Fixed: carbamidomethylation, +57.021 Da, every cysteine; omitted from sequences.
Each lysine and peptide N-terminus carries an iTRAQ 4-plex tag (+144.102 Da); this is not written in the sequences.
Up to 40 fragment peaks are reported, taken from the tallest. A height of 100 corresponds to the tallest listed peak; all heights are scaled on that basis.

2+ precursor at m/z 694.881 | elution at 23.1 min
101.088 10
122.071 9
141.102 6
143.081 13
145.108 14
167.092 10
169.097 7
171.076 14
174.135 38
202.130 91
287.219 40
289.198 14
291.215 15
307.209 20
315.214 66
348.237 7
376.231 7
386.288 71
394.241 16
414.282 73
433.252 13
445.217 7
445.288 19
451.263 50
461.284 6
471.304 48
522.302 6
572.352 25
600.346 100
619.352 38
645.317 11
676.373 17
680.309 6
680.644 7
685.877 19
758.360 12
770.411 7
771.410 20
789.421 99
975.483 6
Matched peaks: none made
Candidate: no reliable match
Observed mass: 1387.747 Da

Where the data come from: Source species: Homo sapiens. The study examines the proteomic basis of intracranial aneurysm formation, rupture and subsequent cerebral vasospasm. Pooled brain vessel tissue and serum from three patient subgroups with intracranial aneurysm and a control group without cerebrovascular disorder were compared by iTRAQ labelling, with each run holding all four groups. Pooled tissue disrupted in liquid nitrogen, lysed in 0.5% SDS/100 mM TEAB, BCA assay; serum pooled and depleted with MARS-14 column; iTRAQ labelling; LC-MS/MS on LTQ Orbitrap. Conditions of this sample: material: brain vessel tissue; groups in itraq mix: control and three intracranial aneurysm subgroups (pooled). Proteolytic enzyme: trypsin. Instrument = LTQ Orbitrap; fragmentation = HCD.